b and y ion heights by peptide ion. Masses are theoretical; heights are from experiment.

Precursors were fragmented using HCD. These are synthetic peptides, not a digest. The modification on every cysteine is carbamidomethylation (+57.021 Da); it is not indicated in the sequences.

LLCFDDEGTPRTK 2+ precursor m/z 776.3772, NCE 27
147.113: 20 "y1"
227.175: 150 "b2"
248.160: 20 "y2"
387.206: 260 "b3"
404.262: 20 "y3"
501.314: 360 "y4"
534.274: 20 "b4"
583.278: 30 "y10(2+)"
602.362: 60 "y5"
649.301: 50 "b5"
659.383: 230 "y6"
663.293: 1000 "y11(2+)"
719.835: 260 "y12(2+)"
764.328: 60 "b6"
788.426: 220 "y7"
893.371: 30 "b7"
903.453: 200 "y8"
1018.480: 270 "y9"
1051.440: 30 "b9"
1165.548: 350 "y10"
1304.594: 10 "b11"
1325.579: 320 "y11"
1405.642: 20 "b12"
1438.663: 10 "y12"

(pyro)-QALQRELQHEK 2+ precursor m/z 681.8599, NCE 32
147.113: 130 "y1"
276.155: 300 "y2"
296.160: 40 "b3"
355.185: 40 "b6(2+)"
411.727: 30 "b7(2+)"
413.214: 410 "y3"
424.219: 40 "b4"
470.254: 10 "y7(2+)"
475.756: 20 "b8(2+)"
534.283: 20 "y8(2+)"
541.273: 60 "y4"
544.286: 510 "b9(2+)"
580.320: 60 "b5"
590.825: 20 "y9(2+)"
608.807: 770 "b10(2+)"
654.357: 50 "y5"
709.363: 170 "b6"
783.400: 40 "y6"
822.447: 280 "b7"
939.501: 30 "y7"
950.505: 1000 "b8"
1067.559: 10 "y8"
1087.564: 250 "b9"
1216.607: 60 "b10"

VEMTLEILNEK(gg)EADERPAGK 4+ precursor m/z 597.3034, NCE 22
229.118: 430 "b2"
329.188: 110 "y6(2+)"
360.159: 30 "b3"
422.220: 20 "y8(2+)"
461.206: 20 "b4"
486.571: 40 "y12(3+)"
486.741: 10 "y9(2+)"
524.266: 30 "y13(3+)"
561.960: 30 "y14(3+)"
574.291: 10 "b5"
604.974: 40 "y15(3+)"
607.810: 30 "y10(2+)"
642.669: 110 "y16(3+)"
657.368: 20 "y6"
672.331: 20 "y11(2+)"
676.352: 210 "y17(3+)"
703.333: 30 "b6"
720.032: 1000 "y18(3+)"
729.353: 180 "y12(2+)"
763.046: 150 "y19(3+)"
772.395: 10 "y7"
785.895: 110 "y13(2+)"
816.417: 40 "b7"
842.437: 80 "y14(2+)"
843.432: 30 "y8"
865.419: 20 "b14(2+)"
906.958: 150 "y15(2+)"
963.500: 100 "y16(2+)"
1014.024: 60 "y17(2+)"